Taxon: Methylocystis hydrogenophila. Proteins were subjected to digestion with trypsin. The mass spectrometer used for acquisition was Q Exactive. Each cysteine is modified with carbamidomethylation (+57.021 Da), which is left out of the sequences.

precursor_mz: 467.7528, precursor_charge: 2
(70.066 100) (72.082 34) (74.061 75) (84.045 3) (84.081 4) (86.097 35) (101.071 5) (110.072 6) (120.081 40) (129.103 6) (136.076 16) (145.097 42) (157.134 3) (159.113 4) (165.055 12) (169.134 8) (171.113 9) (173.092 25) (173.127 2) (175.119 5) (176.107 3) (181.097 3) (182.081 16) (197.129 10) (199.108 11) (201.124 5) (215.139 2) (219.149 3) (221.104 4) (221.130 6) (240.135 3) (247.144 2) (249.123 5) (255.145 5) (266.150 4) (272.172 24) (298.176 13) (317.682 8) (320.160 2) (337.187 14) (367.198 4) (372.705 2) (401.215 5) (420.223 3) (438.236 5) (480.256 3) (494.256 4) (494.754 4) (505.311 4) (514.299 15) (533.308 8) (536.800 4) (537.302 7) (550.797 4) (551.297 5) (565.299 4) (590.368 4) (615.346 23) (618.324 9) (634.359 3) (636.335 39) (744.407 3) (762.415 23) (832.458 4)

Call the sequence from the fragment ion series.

The uncharged mass of the precursor at m/z 467.7528 (2+) is 933.491 Da.

y ladder, starting at 19.018 for water plus a proton, read from the C-terminus:
y1 175.119: +156.101 = R
y2 272.172: +97.053 = P
y3 401.215: +129.043 = E
y4 514.299: +113.084 = L/I
y5 615.346: +101.047 = T
y6 762.415: +147.069 = F
MH+ minus the last y ion: 172.08 = a mass that would fit A + T

Beginning at a proton (1.007), read the b ions from the N-terminus:
b2 173.092: +172.085 = a mass that would fit A + T
b3 320.160: +147.068 = F

The steps fix <gap 172.085>FTLEPR, where a mass stands for residues that they leave open. Any L could be I.

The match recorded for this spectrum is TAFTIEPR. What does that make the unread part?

172.085: TA, 172.085 by calculation
Calculated mass 933.492 Da; observed 933.491 Da.

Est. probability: 99%
Annotated peaks:
y1	175.12
y2	272.17
y3	401.22
y4	514.30
y5	615.35
y6	762.42
b2	173.09
b3	320.16
y2-NH3	255.15
y6-H2O	744.41
y6-H2O 2+	372.71
a1	74.06
a2	145.10
internal TI-H2O	197.13
internal TI	215.14
internal FT-CO	221.13
internal FT	249.12
immonium P	70.07
immonium E-H2O	84.05
immonium L/I	86.10
immonium F	120.08